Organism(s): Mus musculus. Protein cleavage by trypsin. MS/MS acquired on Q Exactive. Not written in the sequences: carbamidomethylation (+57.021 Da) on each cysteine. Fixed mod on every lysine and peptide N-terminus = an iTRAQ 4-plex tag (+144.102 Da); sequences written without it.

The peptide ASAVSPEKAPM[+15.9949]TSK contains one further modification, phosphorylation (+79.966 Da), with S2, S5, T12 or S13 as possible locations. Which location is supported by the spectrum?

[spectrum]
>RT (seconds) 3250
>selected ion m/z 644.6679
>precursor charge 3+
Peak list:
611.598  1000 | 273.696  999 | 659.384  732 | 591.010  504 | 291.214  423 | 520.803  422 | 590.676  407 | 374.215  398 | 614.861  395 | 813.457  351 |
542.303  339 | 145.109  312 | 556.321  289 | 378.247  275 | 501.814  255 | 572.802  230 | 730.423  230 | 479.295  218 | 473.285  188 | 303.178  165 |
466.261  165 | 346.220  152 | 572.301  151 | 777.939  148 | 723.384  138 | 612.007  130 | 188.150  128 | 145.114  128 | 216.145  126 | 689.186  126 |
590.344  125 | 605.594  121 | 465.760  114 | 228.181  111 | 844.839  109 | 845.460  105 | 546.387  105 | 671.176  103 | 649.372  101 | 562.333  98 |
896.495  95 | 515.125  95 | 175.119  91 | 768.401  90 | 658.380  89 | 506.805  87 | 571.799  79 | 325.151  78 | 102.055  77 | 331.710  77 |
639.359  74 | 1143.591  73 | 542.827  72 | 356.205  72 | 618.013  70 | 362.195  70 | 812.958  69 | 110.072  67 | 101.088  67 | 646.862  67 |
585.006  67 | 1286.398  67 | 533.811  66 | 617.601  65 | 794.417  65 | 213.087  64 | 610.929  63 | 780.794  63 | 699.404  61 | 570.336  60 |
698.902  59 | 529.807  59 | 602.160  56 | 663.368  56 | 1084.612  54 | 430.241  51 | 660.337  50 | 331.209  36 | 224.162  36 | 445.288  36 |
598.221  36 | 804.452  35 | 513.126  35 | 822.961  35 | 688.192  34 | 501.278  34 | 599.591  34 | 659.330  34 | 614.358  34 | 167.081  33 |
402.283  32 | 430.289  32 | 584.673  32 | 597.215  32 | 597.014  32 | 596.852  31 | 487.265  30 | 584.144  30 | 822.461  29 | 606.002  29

The site is S5, that is, ASAVS[+79.9663]PEKAPM[+15.9949]TSK. b2 at 303.178, b3 at 374.215 and b4 at 473.285: consistent with S5, not with S2. Judged by y5++ at 362.195, y3 at 479.295 and y5 at 723.384, the fit is to S5 and not to T12. Ion evidence (y2 at 378.247, y3 at 479.295 and y5 at 723.384) fits S5, not S13.

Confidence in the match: very strong
Fragment annotation:
* 659.384 = y5-CH4SO
* 291.214 = y1
* 520.803 = b8-H3PO4++
* 374.215 = b3
* 614.861 = y9-CH4SO++
* 542.303 = b5-H3PO4
* 145.109 = tag ion
* 556.321 = b9-H3PO4++
* 378.247 = y2
* 501.814 = y7-CH4SO++
* 730.423 = y6-CH4SO
* 479.295 = y3
* 473.285 = b4
* 303.178 = b2
* 346.220 = a3
* 723.384 = y5
* 612.007 = parent-H3PO4+++
* 188.150 = a1
* 216.145 = b1
* 562.333 = y4-CH4SO
* 768.401 = b7-H3PO4
* 102.055 = immonium E
* 639.359 = b6-H3PO4
* 356.205 = b3-H2O
* 362.195 = y5++
* 646.862 = y9++
* 533.811 = y7++
* 794.417 = y6
* 570.336 = int(PEKA)
* 445.288 = a4